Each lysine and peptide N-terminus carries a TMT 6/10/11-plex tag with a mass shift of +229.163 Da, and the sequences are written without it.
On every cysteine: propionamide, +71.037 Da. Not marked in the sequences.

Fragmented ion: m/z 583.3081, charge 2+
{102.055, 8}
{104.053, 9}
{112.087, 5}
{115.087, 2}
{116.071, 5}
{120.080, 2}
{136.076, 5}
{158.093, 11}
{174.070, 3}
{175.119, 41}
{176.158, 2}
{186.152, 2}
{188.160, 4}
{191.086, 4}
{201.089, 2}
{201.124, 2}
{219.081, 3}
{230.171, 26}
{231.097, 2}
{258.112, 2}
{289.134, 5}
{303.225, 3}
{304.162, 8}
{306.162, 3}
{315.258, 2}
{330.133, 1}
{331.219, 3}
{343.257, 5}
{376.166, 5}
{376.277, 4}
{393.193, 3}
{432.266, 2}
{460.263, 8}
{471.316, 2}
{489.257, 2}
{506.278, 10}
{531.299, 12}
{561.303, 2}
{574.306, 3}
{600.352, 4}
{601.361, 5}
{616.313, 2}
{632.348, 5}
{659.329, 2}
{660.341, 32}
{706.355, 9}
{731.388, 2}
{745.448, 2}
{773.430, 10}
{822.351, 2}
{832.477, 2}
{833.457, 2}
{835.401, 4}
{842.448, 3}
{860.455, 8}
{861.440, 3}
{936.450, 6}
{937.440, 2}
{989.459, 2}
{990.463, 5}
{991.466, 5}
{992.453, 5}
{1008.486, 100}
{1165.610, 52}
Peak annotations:
* 175.119 = y1
* 306.162 = y2
* 393.193 = y3
* 506.278 = y4
* 706.355 = y6
* 835.401 = y7
* 331.219 = b1
* 460.263 = b2
* 531.299 = b3
* 660.341 = b4
* 773.430 = b5
* 860.455 = b6
* 158.093 = y1-NH3
* 289.134 = y2-NH3
* 376.166 = y3-NH3
* 489.257 = y4-NH3
* 842.448 = b6-H2O
* 303.225 = a1
* 432.266 = a2
* 632.348 = a4
* 574.306 = p-H2O++
* 1165.610 = p
* 330.133 = internal-EAE
* 102.055 = imm. E
* 104.053 = imm. M
* 112.087 = imm. R-NH3
* 230.171 = whole tag
Leading candidate: TEAELSMR
ID confidence: secure
Calculated mass: 1164.6012 Da; Precursor error: +0.4 ppm; Bonds covered: 7 of 7; Order not fixed by the main ion series: none

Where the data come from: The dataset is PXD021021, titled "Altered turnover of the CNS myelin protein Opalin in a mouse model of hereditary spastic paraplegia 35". Species sampled: Mus musculus. Recorded for this sample: material: brain myelin; mixed conditions: wild type and FA2H knockout at 6, 13 and 17 months. The digesting enzyme was trypsin. Measured on LTQ Orbitrap Velos. Note that fragments of known charge are reported as if singly charged.